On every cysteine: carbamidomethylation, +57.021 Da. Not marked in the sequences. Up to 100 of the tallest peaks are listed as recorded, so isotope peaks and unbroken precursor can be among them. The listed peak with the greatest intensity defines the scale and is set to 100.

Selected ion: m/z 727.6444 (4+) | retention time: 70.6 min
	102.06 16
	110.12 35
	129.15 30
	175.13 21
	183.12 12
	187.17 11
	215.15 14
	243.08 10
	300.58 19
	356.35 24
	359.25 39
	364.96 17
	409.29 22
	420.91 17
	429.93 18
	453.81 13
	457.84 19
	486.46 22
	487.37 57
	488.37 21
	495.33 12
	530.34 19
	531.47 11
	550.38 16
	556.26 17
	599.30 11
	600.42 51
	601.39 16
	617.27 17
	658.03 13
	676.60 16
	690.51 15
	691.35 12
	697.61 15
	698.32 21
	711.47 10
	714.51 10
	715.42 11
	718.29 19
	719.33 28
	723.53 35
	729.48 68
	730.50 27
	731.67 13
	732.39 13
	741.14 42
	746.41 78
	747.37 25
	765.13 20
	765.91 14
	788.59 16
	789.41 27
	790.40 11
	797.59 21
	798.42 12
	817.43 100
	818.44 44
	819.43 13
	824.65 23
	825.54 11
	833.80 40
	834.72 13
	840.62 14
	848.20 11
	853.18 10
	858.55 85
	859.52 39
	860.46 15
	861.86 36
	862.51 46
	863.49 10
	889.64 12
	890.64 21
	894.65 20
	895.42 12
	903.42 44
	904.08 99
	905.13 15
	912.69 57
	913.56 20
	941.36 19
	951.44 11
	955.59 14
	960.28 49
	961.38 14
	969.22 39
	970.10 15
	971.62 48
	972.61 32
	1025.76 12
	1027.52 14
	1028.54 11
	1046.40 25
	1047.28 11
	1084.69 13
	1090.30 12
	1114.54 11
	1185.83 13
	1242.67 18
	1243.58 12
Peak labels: y1 +R (175.13); y3 +AL (359.25); y4 +K (487.37); y5 +I (600.42); y7 +EE (858.55); y7++ (429.93); y8 +L (971.62); y8++ (486.46); y9 +L (1084.69); y10 +T (1185.83); y11++ +E (658.03); y13++ +TL (765.13); y14++ +H (833.80); y16++ +SQ (941.36); y18++ +PL (1046.40); b5 (530.34); b6 +S (617.27); b7 +E (746.41); b8 +A (817.43); b8++ (409.29); b9++ +P (457.84); b10 +L (1027.52); b11 +S (1114.54); b12 +Q (1242.67); b13++ +H (690.51); b14++ +T (741.14); b15++ +L (797.59); b16++ +E (861.86); b17++ +T (912.69); b18++ +L (969.22); b19++ +L (1025.76); b20++ +E (1090.30); y6-H2O (711.47); b6-H2O (599.30); b15-H2O++ (788.59); a1 (129.15); p-H2O++++ (723.53); H immonium (110.12); y4 13C (488.37); y5 13C (601.39); b7 13C (747.37); b8 13C (818.44); y7 13C (859.52); y8 13C (972.61); b10 13C (1028.54); b12 13C (1243.58)
Top hit: RSQSASEAPLSQHTLETLLEEIKALR (secure)
Modified residues: none; Theoretical neutral mass: 2906.5461 Da; Precursor mass error: +0.8 ppm; Bonds covered: 20 of 25; From protein: Coronin-6 (Coro6, Q920M5); Neutral mass: 2906.548 Da

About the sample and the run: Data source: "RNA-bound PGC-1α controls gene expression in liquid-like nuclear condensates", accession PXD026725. The sample was obtained from Mus musculus. The protease here was trypsin. MS2 resolution: low (0.5 m/z tolerance).